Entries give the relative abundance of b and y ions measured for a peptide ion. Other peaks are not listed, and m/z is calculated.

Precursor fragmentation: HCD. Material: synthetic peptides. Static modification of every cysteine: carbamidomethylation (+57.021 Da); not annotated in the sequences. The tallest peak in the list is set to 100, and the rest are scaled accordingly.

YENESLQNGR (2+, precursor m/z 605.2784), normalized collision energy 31
[175.119,100] <y1>,
[232.140,5] <y2>,
[293.113,27] <b2>,
[346.183,9] <y3>,
[402.204,1] <y7^2+>,
[407.156,9] <b3>,
[474.242,21] <y4>,
[536.199,2] <b4>,
[674.358,33] <y6>,
[736.315,1] <b6>,
[803.401,11] <y7>,
[917.444,41] <y8>,
[978.416,1] <b8>,
[1035.438,1] <b9>,
[1046.486,5] <y9>

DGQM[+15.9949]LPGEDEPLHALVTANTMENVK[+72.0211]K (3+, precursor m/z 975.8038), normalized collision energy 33
[147.113,13] <y1>,
[173.056,11] <b2>,
[301.114,84] <b3>,
[347.229,65] <y2>,
[446.297,13] <y3>,
[448.150,100] <b4>,
[461.239,5] <y7^2+>,
[560.340,21] <y4>,
[561.234,16] <b5>,
[689.383,12] <y5>,
[718.312,4] <b13^2+>,
[814.427,6] <y14^2+>,
[820.423,9] <y6>,
[844.351,4] <b8>,
[859.906,5] <b16^2+>,
[870.969,6] <y15^2+>,
[921.471,8] <y7>,
[984.017,3] <y17^2+>,
[1035.514,14] <y8>,
[1041.530,7] <y18^2+>,
[1106.551,19] <y9>,
[1134.562,5] <y20^2+>,
[1183.089,64] <y21^2+>,
[1207.599,37] <y10>,
[1239.631,8] <y22^2+>,
[1298.557,20] <b12>,
[1306.667,16] <y11>,
[1419.751,20] <y12>,
[1490.788,25] <y13>,
[1837.984,7] <y16>

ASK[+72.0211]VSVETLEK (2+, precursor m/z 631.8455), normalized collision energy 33
[147.113,23] <y1>,
[159.076,5] <b2>,
[276.155,14] <y2>,
[359.193,28] <b3>,
[389.239,8] <y3>,
[458.261,4] <b4>,
[490.287,16] <y4>,
[494.271,4] <b9^2+>,
[552.811,6] <y9^2+>,
[596.327,2] <y10^2+>,
[619.330,13] <y5>,
[718.398,12] <y6>,
[805.430,100] <y7>,
[904.499,68] <y8>,
[1104.615,11] <y9>

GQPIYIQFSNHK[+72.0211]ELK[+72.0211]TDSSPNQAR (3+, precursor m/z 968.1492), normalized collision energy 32
[175.119,32] <y1>,
[186.087,100] <b2>,
[246.156,27] <y2>,
[283.140,5] <b3>,
[293.159,3] <y5^2+>,
[396.224,3] <b4>,
[559.287,13] <b5>,
[585.310,44] <y5>,
[672.342,18] <y6>,
[709.350,2] <y12^2+>,
[759.374,40] <y7>,
[800.430,3] <b7>,
[864.441,4] <b14^2+>,
[874.401,10] <y8>,
[877.937,1] <y14^2+>,
[964.499,4] <b15^2+>,
[975.449,35] <y9>,
[1034.531,16] <b9>,
[1072.537,3] <b17^2+>,
[1175.565,37] <y10>,
[1288.649,22] <y11>,
[1417.692,7] <y12>,
[1617.808,10] <y13>

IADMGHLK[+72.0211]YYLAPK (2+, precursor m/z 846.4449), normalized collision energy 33
[147.113,47] <y1>,
[244.166,100] <y2>,
[300.155,24] <b3>,
[315.203,21] <y3>,
[625.276,33] <b6>,
[938.476,33] <b8>,
[1101.540,49] <b9>,
[1264.603,44] <b10>

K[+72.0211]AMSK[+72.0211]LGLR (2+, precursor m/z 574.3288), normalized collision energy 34
[175.119,11] <y1>,
[272.160,24] <b2>,
[288.203,2] <y2>,
[345.224,13] <y3>,
[403.201,16] <b3>,
[438.752,1] <y7^2+>,
[458.309,13] <y4>,
[490.233,2] <b4>,
[658.425,10] <y5>,
[690.349,1] <b5>,
[745.457,45] <y6>,
[803.433,1] <b6>,
[876.497,100] <y7>,
[947.534,55] <y8>

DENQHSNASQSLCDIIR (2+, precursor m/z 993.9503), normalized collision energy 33
[175.119,28] <y1>,
[245.077,12] <b2>,
[288.203,8] <y2>,
[359.120,15] <b3>,
[401.287,31] <y3>,
[487.178,12] <b4>,
[516.314,9] <y4>,
[624.237,23] <b5>,
[676.345,16] <y5>,
[711.269,15] <b6>,
[750.865,28] <y13^2+>,
[789.429,12] <y6>,
[814.894,2] <y14^2+>,
[825.312,9] <b7>,
[871.916,7] <y15^2+>,
[876.461,27] <y7>,
[896.349,12] <b8>,
[936.437,5] <y16^2+>,
[983.381,4] <b9>,
[1004.519,16] <y8>,
[1091.551,51] <y9>,
[1111.440,3] <b10>,
[1162.589,33] <y10>,
[1198.472,2] <b11>,
[1276.631,48] <y11>,
[1311.556,3] <b12>,
[1363.663,100] <y12>,
[1500.722,28] <y13>,
[1586.614,4] <b14>,
[1628.781,1] <y14>,
[1699.698,2] <b15>,
[1812.782,2] <b16>

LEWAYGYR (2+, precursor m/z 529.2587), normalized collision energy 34
[175.119,28] <y1>,
[243.134,24] <b2>,
[338.182,4] <y2>,
[395.204,20] <y3>,
[429.213,2] <b3>,
[500.250,2] <b4>,
[558.267,42] <y4>,
[629.304,64] <y5>,
[815.383,100] <y6>,
[944.426,22] <y7>

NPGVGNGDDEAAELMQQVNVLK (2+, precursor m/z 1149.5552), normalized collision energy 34
[147.113,44] <y1>,
[212.103,100] <b2>,
[260.197,58] <y2>,
[269.124,57] <b3>,
[368.193,23] <b4>,
[425.214,11] <b5>,
[473.308,35] <y4>,
[572.377,28] <y5>,
[700.435,24] <y6>,
[828.494,17] <y7>,
[959.534,38] <y8>,
[1072.618,25] <y9>,
[1201.661,21] <y10>,
[1226.492,12] <b13>,
[1272.698,30] <y11>,
[1343.735,25] <y12>,
[1472.778,13] <y13>,
[1759.853,22] <y16>

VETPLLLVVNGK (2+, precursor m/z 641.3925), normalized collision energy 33
[147.113,17] <y1>,
[204.134,12] <y2>,
[229.118,100] <b2>,
[318.177,26] <y3>,
[330.166,13] <b3>,
[417.246,25] <y4>,
[476.813,19] <y9^2+>,
[516.314,35] <y5>,
[629.398,49] <y6>,
[742.482,44] <y7>,
[855.566,18] <y8>,
[952.619,61] <y9>,
[1053.667,16] <y10>

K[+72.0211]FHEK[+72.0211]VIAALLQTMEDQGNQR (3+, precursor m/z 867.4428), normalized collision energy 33
[175.119,55] <y1>,
[303.178,15] <y2>,
[348.192,22] <b2>,
[474.242,34] <y4>,
[513.785,24] <b7^2+>,
[549.303,44] <b8^2+>,
[584.822,47] <b9^2+>,
[602.300,60] <y5>,
[717.327,42] <y6>,
[814.409,39] <b5>,
[846.370,51] <y7>,
[913.478,56] <b6>,
[977.411,52] <y8>,
[1026.562,21] <b7>,
[1078.458,100] <y9>,
[1097.599,34] <b8>,
[1168.636,65] <b9>,
[1206.517,54] <y10>,
[1281.720,29] <b10>

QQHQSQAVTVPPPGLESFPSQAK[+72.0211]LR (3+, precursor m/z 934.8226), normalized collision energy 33
[175.119,44] <y1>,
[436.253,8] <y7^2+>,
[737.333,6] <b6>,
[751.404,10] <y13^2+>,
[799.930,95] <y14^2+>,
[808.370,10] <b7>,
[848.457,100] <y15^2+>,
[871.500,32] <y7>,
[907.438,10] <b8>,
[1008.486,8] <b9>,
[1105.600,12] <y9>,
[1107.554,20] <b10>,
[1234.643,11] <y10>,
[1501.801,26] <y13>,
[1598.854,19] <y14>,
[1695.906,18] <y15>

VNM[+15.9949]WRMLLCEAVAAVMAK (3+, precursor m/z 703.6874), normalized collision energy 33
[147.113,63] <y1>,
[214.119,10] <b2>,
[218.150,18] <y2>,
[349.190,35] <y3>,
[448.259,35] <y4>,
[519.296,34] <y5>,
[590.333,70] <y6>,
[689.401,44] <y7>,
[760.439,77] <y8>,
[831.402,8] <b14^2+>,
[889.481,100] <y9>

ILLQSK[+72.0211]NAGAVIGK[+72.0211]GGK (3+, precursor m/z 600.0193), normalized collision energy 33
[147.113,8] <y1>,
[204.134,6] <y2>,
[227.175,32] <b2>,
[261.156,28] <y3>,
[316.192,6] <y6^2+>,
[340.259,7] <b3>,
[365.727,3] <y7^2+>,
[435.258,4] <b7^2+>,
[461.272,14] <y4>,
[468.318,8] <b4>,
[470.777,9] <b8^2+>,
[499.287,7] <b9^2+>,
[518.293,100] <y5>,
[555.350,3] <b5>,
[631.377,94] <y6>,
[730.446,37] <y7>,
[755.466,5] <b6>,
[801.483,10] <y8>,
[858.504,34] <y9>,
[869.509,10] <b7>,
[929.541,9] <y10>,
[940.546,5] <b8>,
[997.568,8] <b9>,
[1043.584,6] <y11>,
[1068.605,9] <b10>,
[1330.733,2] <y13>